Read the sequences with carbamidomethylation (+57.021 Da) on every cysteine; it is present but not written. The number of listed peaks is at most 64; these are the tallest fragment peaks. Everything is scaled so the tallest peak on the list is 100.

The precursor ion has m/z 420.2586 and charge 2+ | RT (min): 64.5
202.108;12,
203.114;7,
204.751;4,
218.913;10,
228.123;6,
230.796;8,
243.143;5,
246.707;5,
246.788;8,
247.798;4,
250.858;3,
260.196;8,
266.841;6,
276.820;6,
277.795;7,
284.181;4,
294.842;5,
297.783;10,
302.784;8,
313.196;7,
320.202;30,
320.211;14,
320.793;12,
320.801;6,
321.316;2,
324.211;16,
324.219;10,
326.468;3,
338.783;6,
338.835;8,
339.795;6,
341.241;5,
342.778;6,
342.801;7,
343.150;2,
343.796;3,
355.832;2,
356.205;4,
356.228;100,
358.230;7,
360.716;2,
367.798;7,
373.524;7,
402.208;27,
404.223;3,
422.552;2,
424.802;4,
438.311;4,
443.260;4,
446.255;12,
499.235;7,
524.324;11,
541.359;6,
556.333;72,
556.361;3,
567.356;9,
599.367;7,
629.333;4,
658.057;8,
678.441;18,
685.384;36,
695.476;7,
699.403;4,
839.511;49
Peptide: NKLSHIK
Confidence: 0.80
What each peak is: 260.20 -> y(2); 243.14 -> b(2); 356.23 -> b(3); 443.26 -> b(4); 839.51 -> precursor

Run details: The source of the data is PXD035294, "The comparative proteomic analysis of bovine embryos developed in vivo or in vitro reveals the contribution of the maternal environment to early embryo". Taxonomy: Bos taurus. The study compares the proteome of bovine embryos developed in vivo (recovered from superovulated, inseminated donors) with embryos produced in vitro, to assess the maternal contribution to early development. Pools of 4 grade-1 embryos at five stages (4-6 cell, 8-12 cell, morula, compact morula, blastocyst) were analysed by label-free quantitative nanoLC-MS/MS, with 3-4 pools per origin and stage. Conditions of this sample: material: pool of 4 embryos; time: 8-12 cell stage. Digestion was done with trypsin. Mass spectrometer used: timsTOF.